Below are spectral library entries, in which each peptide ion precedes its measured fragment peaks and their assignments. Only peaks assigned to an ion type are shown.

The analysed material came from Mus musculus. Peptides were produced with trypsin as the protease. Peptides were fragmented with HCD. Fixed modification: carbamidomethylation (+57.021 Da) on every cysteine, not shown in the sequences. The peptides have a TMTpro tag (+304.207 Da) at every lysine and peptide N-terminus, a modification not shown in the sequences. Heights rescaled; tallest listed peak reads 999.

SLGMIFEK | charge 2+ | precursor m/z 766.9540
120.081:87 Imm-F, 302.153:68 LGM internal, 305.215:352 whole tag, 364.252:138 a(1), 392.247:713 b(1)
451.321:913 y(1), 505.331:343 b(2), 562.353:547 b(3), 580.364:420 y(2), 665.399:207 a(4)
693.394:999 b(4), 727.433:852 y(3), 757.950:184 p-18^2, 778.485:177 a(5), 806.478:781 b(5)
840.517:412 y(4), 953.547:473 b(6), 971.559:123 y(5), 1028.579:455 y(6), 1082.589:536 b(7)
1141.665:243 y(7)
Estimated confidence: 0.99